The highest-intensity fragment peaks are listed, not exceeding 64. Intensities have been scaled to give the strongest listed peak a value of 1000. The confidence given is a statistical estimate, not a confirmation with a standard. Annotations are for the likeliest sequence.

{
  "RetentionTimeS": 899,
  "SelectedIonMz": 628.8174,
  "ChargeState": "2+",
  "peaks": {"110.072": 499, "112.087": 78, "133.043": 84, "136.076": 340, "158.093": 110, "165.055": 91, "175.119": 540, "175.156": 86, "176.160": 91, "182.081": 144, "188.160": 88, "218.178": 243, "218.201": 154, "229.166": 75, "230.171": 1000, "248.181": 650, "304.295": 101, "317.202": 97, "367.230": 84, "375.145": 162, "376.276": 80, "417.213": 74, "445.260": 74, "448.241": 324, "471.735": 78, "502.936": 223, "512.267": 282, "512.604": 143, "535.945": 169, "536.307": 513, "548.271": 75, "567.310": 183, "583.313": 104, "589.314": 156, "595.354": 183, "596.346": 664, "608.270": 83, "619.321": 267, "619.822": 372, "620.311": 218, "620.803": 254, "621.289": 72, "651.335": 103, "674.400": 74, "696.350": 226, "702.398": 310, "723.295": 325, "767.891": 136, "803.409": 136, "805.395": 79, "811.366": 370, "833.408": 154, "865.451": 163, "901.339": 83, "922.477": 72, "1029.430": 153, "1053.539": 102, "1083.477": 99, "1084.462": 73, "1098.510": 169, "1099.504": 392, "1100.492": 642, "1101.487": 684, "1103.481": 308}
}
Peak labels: {"y1": 175.119, "b1": 317.202, "b2": 445.260, "b4": 589.314, "b5": 702.398, "b7": 922.477, "y1-NH3": 158.093, "y3-NH3": 375.145, "a5": 674.400, "imm. R-NH3": 112.087, "imm. C(cam)": 133.043, "imm. Y": 136.076, "tag ion": 230.171}
Proposed sequence: (tmt)-SQSGIYGC(cam)R (99%)
Modified residues: a TMT 6/10/11-plex tag on the N-terminus and carbamidomethylation on C8
Molecular formula: C49[13C]4H86N15[15N]O17S
Backbone bonds with an ion: 6 of 8
Protein's organism: Rattus norvegicus
Measured neutral mass: 1255.620 Da

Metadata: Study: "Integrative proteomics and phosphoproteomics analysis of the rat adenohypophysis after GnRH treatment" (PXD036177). Sample source (organism): Rattus norvegicus. The sample: material: adenohypophysis; multiplexed conditions: negative control and GnRH (gonadorelin) treated. Digestion enzyme: trypsin. Instrument: Q Exactive HF; fragmentation: HCD.